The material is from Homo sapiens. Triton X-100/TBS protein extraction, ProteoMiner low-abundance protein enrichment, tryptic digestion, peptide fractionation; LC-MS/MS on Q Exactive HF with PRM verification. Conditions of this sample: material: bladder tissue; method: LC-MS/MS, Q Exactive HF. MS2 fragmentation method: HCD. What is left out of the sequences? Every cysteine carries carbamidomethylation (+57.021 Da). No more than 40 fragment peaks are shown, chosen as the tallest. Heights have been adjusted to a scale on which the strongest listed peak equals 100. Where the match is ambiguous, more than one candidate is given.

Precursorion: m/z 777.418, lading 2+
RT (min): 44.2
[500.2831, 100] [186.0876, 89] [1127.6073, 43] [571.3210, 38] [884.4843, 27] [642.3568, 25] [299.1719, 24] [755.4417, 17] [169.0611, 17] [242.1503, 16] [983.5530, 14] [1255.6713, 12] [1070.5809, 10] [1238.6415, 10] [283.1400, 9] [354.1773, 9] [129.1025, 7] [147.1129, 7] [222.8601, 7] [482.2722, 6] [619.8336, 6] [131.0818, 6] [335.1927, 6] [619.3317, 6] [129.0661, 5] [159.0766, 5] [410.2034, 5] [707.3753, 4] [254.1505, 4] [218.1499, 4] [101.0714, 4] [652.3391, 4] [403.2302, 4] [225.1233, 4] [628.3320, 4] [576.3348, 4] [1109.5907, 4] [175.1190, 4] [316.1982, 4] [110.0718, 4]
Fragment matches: 500.2831 = y5; 186.0876 = b2; 1127.6073 = y12; 571.3210 = y6; 884.4843 = y9; 642.3568 = y7; 299.1719 = b3; 755.4417 = y8; 169.0611 = b2-NH3; 242.1503 = internal-QI; 983.5530 = y10; 1255.6713 = y13; 1070.5809 = y11; 1238.6415 = y13-NH3; 283.1400 = internal-PGQ; 354.1773 = internal-APGQ; 129.1025 = y1-H2O; 147.1129 = y1; 619.8336 = y13-H2O^2 isotope; 619.3317 = y13-H2O^2; 410.2034 = b4-NH3; 218.1499 = y2; 101.0714 = immonium Q; 652.3391 = b7-H2O; 403.2302 = y4; 628.3320 = y13^2; 1109.5907 = y12-H2O
Sequence: GQIQGSVELAAPGQAK
Chance of being right: 99%
Elemental formula: C66H112N20O23
Monoisotopic mass: 1552.8209 Da
Explained intensity: 89%
Protein match: Gasdermin-D (GSDMD, P57764)
Position in protein: 88-103
Observed mass: 1552.821 Da
Residues whose order the peaks leave open: G1-Q2, G13-Q14